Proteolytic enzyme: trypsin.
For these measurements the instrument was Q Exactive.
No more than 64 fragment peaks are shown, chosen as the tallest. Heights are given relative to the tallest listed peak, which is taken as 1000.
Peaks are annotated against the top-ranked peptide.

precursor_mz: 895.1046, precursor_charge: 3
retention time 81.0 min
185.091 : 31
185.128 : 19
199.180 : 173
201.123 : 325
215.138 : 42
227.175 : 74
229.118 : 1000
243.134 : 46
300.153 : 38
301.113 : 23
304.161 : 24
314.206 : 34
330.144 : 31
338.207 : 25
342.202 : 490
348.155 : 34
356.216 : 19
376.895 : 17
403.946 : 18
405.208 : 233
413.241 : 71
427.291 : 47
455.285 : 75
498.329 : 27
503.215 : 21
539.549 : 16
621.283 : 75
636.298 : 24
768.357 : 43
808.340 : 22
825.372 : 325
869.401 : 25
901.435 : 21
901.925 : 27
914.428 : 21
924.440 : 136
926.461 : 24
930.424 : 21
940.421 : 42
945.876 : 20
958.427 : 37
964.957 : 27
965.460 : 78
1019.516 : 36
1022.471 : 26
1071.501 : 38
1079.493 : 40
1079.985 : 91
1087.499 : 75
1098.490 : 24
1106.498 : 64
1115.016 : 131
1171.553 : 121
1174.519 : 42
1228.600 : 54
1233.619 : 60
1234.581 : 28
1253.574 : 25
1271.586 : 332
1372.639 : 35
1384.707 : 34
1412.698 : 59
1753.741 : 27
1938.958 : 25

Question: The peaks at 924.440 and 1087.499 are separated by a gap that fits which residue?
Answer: The residue matching the gap of 163.059 is tyrosine (Y), residue mass 163.063.

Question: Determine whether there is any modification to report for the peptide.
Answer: No, none.

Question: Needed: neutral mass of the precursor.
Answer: 2682.292 Da. Working: subtract the proton mass 1.00728 from the m/z, then multiply by 3.

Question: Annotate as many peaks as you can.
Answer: y2+ +ER at 304.16; y3+ +T at 405.21; y5+ +TD at 621.28; y6+ +F at 768.36; y7+ +G at 825.37; y8+ +V at 924.44; y9+ +Y at 1087.50; y11+ +PS at 1271.59; y11++ at 636.30; y12+ +T at 1372.64; y17++ at 964.96; y18++ +D at 1022.47; y19++ +N at 1079.49; y20++ +A at 1115.02; y21++ +I at 1171.55; b2+ +VE at 229.12; b3+ +I at 342.20; b4+ +I at 455.29; b13+ at 1412.70; y7-NH3+ at 808.34; y11-H2O+ at 1253.57; y20-NH3++ at 1106.50; a2+ at 201.12; a3+ at 314.21; a4+ at 427.29; a13+ at 1384.71; int(PS) at 185.09; int(IA) at 185.13; int(II-CO) at 199.18; int(EI-CO) at 215.14; int(II) at 227.18; int(EI) at 243.13; int(TTP) at 300.15; int(AND) at 301.11; int(PSY-H2O) at 330.14; int(EII-H2O) at 338.21; int(PSY) at 348.16; int(EII) at 356.22; y19++ isotope at 1079.99

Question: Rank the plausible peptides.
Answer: {"VEIIANDQGNRTTPSYVGFTDTER": "high"}

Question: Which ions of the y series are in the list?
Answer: y2, y3, y5, y6, y7, y8, y9, y11, y12, y17, y18, y19, y20 and y21.

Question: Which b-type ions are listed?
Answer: b2, b3, b4 and b13.

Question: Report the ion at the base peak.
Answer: m/z: 229.118 | Ion: b2+ | Description: the first 2 residues (VE), charge 1+